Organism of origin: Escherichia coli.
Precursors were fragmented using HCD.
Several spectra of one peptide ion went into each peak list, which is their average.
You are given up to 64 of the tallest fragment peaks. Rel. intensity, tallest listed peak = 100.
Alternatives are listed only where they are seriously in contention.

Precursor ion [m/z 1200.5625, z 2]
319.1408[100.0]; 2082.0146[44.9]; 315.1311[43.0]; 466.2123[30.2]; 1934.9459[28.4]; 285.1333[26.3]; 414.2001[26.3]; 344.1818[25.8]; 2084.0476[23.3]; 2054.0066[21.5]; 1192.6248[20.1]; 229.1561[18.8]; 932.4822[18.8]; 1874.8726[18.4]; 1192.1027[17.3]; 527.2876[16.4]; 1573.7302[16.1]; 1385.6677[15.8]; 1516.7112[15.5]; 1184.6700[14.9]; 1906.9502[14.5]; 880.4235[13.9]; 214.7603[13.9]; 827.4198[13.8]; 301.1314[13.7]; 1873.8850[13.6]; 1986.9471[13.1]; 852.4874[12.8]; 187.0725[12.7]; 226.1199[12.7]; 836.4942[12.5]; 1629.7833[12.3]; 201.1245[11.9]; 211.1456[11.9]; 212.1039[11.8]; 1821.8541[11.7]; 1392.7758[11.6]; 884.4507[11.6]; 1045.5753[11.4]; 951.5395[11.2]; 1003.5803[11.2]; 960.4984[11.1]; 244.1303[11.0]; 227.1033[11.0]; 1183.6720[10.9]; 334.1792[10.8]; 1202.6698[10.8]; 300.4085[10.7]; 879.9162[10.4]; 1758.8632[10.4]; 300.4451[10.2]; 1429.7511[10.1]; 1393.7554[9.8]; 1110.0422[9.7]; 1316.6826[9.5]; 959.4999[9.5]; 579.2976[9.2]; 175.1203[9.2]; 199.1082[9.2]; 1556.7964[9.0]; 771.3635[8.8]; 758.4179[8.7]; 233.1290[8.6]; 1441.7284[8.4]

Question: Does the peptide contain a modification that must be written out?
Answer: None to report.

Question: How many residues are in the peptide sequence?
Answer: Residue count: 20.

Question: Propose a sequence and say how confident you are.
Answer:
1. DAQVLDELMGERTDTFLFHY, 99%

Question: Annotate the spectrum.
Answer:
187.0725,b2+
285.1333,FH internal
301.1314,y2-H2O+
315.1311,b3+
319.1408,y2+
414.2001,b4+
466.2123,y3+
527.2876,b5+
579.2976,y4+
771.3635,b7+
827.4198,y6+
879.9162,y14++
880.4235,y14++ isotope
884.4507,b8+
1110.0422,b19++
1385.6677,y11+
1516.7112,y12+
1573.7302,b14+
1629.7833,y13+
1758.8632,y14+
1821.8541,b16+
1873.8850,y15+
1874.8726,y15+ isotope
1906.9502,a17+
1934.9459,b17+
1986.9471,y16+
2054.0066,a18+
2082.0146,b18+

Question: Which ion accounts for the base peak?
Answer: The signal at m/z 319.1408 corresponds to y2+, namely the last 2 residues (HY), charge 1+.

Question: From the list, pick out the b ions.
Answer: b2, b3, b4, b5, b7, b8, b14, b16, b17, b18 and b19.

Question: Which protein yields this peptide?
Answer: Polyribonucleotide nucleotidyltransferase (pnp, P05055), residues 361 to 380.

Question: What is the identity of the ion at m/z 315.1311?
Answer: The peak at m/z 315.1311 belongs to b3+, i.e. the first 3 residues (DAQ), charge 1+.